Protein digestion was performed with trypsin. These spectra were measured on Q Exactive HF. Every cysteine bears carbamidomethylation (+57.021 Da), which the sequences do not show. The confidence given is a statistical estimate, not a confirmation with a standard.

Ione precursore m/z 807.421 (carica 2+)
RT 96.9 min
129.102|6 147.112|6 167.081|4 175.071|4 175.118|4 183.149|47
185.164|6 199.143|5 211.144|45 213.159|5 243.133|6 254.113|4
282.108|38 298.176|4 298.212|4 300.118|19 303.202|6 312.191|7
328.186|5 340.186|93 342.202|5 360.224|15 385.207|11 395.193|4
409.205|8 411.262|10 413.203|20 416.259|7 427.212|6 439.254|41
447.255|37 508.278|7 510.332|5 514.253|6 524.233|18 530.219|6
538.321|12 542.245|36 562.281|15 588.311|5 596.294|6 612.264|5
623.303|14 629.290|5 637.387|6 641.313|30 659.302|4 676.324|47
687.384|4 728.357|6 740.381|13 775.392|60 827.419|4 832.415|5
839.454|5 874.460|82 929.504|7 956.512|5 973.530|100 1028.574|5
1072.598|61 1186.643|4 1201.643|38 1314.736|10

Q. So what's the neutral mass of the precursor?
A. From (m/z − 1.00728) × 2 we get 1612.827 Da.

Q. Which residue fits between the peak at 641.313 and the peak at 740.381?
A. Observed difference: 99.068. Matching residue: valine (V). Residue mass: 99.068.

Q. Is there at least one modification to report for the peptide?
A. None to report.

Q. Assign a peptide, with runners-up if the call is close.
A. DSPLEVVVVNDSGGVK
Match probability: 99%

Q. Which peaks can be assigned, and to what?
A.
m/z 129.102: y(1)-H2O+
m/z 147.112: y(1)+
m/z 175.071: a(2)+
m/z 183.149: int PL-CO
m/z 199.143: int VV
m/z 211.144: int PL
m/z 243.133: int LE
m/z 282.108: b(3)-H2O+
m/z 298.176: int SPL
m/z 298.212: int VVV
m/z 300.118: b(3)+
m/z 303.202: y(3)+
m/z 328.186: int EVV
m/z 340.186: int PLE
m/z 342.202: int LEV
m/z 360.224: y(4)+
m/z 385.207: a(4)+
m/z 395.193: b(4)-H2O+
m/z 413.203: b(4)+
m/z 439.254: int PLEV
m/z 447.255: y(5)+
m/z 514.253: a(5)+
m/z 524.233: b(5)-H2O+
m/z 538.321: int PLEVV
m/z 542.245: b(5)+
m/z 562.281: y(6)+
m/z 623.303: b(6)-H2O+
m/z 637.387: int PLEVVV
m/z 641.313: b(6)+
m/z 659.302: y(7)-NH3+
m/z 676.324: y(7)+
m/z 740.381: b(7)+
m/z 775.392: y(8)+
m/z 839.454: b(8)+
m/z 874.460: y(9)+
m/z 956.512: y(10)-NH3+
m/z 973.530: y(10)+
m/z 1072.598: y(11)+
m/z 1201.643: y(12)+
m/z 1314.736: y(13)+